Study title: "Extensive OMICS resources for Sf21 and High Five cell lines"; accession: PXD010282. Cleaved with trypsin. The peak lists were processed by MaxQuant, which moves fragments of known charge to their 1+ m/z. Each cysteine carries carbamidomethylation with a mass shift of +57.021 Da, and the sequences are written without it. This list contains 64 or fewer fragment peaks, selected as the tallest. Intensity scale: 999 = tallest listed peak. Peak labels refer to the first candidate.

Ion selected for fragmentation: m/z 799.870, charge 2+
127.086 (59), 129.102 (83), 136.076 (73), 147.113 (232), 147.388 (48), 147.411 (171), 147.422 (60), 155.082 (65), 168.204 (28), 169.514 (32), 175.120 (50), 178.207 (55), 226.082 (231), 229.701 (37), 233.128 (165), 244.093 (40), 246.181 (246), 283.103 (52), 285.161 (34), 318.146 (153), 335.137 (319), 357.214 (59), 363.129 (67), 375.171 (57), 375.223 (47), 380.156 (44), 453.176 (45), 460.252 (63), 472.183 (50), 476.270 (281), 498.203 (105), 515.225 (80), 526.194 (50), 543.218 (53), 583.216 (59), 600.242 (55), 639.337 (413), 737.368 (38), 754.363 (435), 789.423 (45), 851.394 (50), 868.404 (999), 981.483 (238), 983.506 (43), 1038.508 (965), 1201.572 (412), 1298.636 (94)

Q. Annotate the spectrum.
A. y1 at 147.113, y2 at 246.181, y3 at 375.223, y4 at 476.270, y5 at 639.337, y6 at 754.363, y7 at 868.404, y8 at 981.483, y9 at 1038.508, y10 at 1201.572, y11 at 1298.636, b2 at 244.093, y1-H2O at 129.102, y3-H2O at 357.214, b2-H2O at 226.082, b3-H2O at 283.103, b4-H2O at 380.156, b5-H2O at 543.218, b6-H2O at 600.242, internal GP-CO at 127.086, internal GP at 155.082, internal GPY at 318.146, imm Y at 136.076

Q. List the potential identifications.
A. ENGPYGINN(+0.98)YTEVK
Probability correct: 0.98
Not ruled out: none found

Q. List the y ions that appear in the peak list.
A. y1, y2, y3, y4, y5, y6, y7, y8, y9, y10 and y11.